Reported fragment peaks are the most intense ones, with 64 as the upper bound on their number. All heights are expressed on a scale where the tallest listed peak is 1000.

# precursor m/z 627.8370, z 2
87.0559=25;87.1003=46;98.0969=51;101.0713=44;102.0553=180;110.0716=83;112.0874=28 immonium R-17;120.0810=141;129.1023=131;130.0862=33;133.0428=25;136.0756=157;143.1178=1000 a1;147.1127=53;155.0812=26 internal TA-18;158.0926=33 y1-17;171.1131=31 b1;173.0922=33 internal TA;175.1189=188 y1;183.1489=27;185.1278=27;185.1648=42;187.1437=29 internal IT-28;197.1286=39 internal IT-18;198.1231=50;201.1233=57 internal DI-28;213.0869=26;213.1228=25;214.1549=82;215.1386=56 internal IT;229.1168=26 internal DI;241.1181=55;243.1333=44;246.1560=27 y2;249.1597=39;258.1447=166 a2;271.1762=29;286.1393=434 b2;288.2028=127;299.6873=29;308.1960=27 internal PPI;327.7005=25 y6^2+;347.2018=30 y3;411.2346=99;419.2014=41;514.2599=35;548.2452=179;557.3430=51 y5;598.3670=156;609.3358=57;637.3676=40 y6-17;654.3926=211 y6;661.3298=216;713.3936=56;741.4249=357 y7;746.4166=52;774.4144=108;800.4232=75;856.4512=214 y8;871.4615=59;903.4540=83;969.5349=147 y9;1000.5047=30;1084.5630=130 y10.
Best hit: [Carbamidomethyl]-LDIDSPPITAR (85%)
Modifications: carbamidomethylation on the N-terminus | Molecular formula: C54H91N15O19 | Calculated monoisotopic mass: 1253.6616 Da | Mass error: -1.7 ppm | Bond coverage: 9 of 10 | Organism: Homo sapiens | Residues the ladder does not order: P7-I8

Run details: The sample is from Homo sapiens. Recorded for this sample: strain: VM-CUB-1; material: cultured cells; genotype: empty vector control; health: urothelial carcinoma; medium: DMEM GlutaMAX with 10% fetal calf serum. The peptides come from proteins digested with trypsin. Peptides were fragmented with HCD and the spectra were recorded on Q Exactive.